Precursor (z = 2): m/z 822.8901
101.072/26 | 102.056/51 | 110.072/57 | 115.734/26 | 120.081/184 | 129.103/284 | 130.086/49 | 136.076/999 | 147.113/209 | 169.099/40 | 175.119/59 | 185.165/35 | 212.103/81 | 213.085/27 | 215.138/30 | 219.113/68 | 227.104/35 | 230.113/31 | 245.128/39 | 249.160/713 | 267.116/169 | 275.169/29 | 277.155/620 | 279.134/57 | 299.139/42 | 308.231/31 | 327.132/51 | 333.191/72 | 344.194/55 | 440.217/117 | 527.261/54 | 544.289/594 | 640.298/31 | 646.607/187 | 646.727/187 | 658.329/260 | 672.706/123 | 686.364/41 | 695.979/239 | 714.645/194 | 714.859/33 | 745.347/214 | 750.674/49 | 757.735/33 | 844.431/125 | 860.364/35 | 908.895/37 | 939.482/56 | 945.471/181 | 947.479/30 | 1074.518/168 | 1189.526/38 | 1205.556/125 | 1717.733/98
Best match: LYYMETSVNPNWK
ID confidence: high, 99%
Close rivals: -
Mods: none
Precursor mass error: +0.2 ppm
Intensity explained: 65%
Bonds covered: 9 of 12
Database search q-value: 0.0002
Source protein: FACT complex subunit (Tb03.5L5.860, Q580R3)
Residues: 853-865
Organism: Trypanosoma brucei
Neutral mass: 1643.766 Da
Residues the ladder does not order: L1-Y2, S7-V8, P10-N11
Labelled peaks: 102.056 is E immonium, 129.103 is y1-H2O, 130.086 is y1-NH3, 136.076 is Y immonium, 147.113 is y1, 212.103 is internal NP, 249.160 is a2, 277.155 is b2, 299.139 is internal YY-CO, 327.132 is internal YY, 333.191 is y2, 440.217 is b3, 527.261 is y4-NH3, 544.289 is y4, 658.329 is y5, 844.431 is y7, 945.471 is y8, 1074.518 is y9, 1205.556 is y10

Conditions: Sample source (organism): Trypanosoma brucei. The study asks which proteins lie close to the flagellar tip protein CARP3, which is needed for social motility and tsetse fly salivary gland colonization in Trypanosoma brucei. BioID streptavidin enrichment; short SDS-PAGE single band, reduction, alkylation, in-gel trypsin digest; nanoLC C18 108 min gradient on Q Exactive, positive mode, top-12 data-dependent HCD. Experimental condition: material: cells; time: bloodstream form. Proteins were digested with trypsin. Instrument = Q Exactive. Fragments with a clear isotope pattern were recalculated as singly charged ions.